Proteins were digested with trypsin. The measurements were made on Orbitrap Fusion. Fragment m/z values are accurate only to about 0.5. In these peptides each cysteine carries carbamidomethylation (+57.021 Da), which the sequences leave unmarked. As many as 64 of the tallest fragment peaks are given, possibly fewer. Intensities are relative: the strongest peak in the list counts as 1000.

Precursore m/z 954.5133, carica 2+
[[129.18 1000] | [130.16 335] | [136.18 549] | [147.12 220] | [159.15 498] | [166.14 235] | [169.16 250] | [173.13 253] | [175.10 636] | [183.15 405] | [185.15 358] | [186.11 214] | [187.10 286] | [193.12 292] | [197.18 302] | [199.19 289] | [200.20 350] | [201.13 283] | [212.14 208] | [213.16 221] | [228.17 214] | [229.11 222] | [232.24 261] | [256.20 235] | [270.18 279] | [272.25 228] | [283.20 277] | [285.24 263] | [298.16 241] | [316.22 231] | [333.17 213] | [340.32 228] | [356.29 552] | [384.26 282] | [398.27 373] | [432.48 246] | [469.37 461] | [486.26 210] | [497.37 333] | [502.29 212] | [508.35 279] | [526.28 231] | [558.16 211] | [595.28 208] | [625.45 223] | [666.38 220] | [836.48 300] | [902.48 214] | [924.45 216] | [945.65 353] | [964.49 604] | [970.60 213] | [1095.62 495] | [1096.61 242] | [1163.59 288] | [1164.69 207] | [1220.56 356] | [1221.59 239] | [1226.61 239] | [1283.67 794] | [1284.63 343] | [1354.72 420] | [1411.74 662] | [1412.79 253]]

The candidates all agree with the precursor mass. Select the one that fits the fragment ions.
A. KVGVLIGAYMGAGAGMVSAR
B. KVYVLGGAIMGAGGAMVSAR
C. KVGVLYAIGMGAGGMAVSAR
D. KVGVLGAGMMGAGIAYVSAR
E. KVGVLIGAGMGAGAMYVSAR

D.

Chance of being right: 99%
Peak assignments: 136.18 (Y immonium), 175.10 (y1), 200.20 (a2), 228.17 (b2), 229.11 (y2-NH3), 285.24 (b3), 316.22 (y3-NH3), 333.17 (y3), 356.29 (a4), 384.26 (b4), 469.37 (a5), 497.37 (b5), 595.28 (y5), 625.45 (b7), 666.38 (y6), 836.48 (y8), 945.65 (prec-H2O(2+)), 964.49 (y10), 1095.62 (y11), 1096.61 (y11 iso1), 1226.61 (y12), 1283.67 (y13), 1284.63 (y13 iso1), 1354.72 (y14), 1411.74 (y15), 1412.79 (y15 iso1)